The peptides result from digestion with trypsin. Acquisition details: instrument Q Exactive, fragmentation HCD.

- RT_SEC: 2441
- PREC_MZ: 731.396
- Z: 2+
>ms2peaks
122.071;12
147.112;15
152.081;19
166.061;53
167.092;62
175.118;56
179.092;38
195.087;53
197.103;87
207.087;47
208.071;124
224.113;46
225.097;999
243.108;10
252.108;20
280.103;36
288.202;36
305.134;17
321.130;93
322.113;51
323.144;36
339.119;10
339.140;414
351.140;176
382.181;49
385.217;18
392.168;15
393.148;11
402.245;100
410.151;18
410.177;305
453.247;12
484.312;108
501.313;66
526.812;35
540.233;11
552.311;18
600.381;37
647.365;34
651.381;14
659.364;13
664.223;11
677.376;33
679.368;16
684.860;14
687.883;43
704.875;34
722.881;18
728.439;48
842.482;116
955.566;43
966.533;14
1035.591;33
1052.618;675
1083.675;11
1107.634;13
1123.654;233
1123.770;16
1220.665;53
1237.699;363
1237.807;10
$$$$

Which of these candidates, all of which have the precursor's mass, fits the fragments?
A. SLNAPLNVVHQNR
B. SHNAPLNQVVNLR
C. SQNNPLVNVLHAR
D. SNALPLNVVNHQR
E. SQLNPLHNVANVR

B
b and y ions matched to peaks: 2 for A, 16 for B, 2 for C, 2 for D and 2 for E.

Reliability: strong
Fragment assignments: 175.118: y1, 288.202: y2, 402.245: y3, 501.313: y4, 600.381: y5, 728.439: y6, 842.482: y7, 955.566: y8, 1052.618: y9, 526.812: y9^2+, 1123.654: y10, 1237.699: y11, 687.883: y12^2+, 225.097: b2, 339.140: b3, 410.177: b4, 385.217: y3-17, 1035.591: y9-17, 1220.665: y11-17, 679.368: y12-17^2+, 207.087: b2-18, 321.130: b3-18, 322.113: b3-17, 392.168: b4-18, 393.148: b4-17, 197.103: a2, 382.181: a4, 722.881: parent-17^2+, 224.113: int. HN-28, 243.108: int. NQ, 252.108: int. HN, 323.144: int. HNA, 453.247: int. PLNQ, 552.311: int. PLNQV, 651.381: int. PLNQVV